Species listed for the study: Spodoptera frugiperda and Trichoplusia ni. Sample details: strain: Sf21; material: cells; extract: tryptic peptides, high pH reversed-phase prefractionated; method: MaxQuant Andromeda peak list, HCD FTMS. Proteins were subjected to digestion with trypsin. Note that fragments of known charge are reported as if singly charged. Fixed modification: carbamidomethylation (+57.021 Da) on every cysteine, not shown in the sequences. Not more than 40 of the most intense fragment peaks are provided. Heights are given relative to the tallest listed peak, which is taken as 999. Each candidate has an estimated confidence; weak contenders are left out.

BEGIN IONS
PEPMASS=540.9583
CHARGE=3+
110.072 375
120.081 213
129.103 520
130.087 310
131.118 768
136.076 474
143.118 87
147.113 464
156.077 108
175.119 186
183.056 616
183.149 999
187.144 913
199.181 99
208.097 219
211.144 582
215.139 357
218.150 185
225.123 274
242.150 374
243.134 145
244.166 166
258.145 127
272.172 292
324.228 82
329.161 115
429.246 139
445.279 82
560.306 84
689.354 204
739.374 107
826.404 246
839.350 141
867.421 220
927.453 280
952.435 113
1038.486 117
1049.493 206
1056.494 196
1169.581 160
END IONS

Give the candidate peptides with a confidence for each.
  LQPIIETHEDNLAK | 99%

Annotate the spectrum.
mz,ion
147.113,y_1
218.150,y_2
445.279,y_4
560.306,y_5
689.354,y_6
826.404,y_7
927.453,y_8
1056.494,y_9
1169.581,y_10
242.150,b_2
129.103,y_1-H2O
130.087,y_1-NH3
1038.486,y_9-H2O
225.123,b_2-NH3
324.228,int PII
110.072,H immonium

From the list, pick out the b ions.
b2.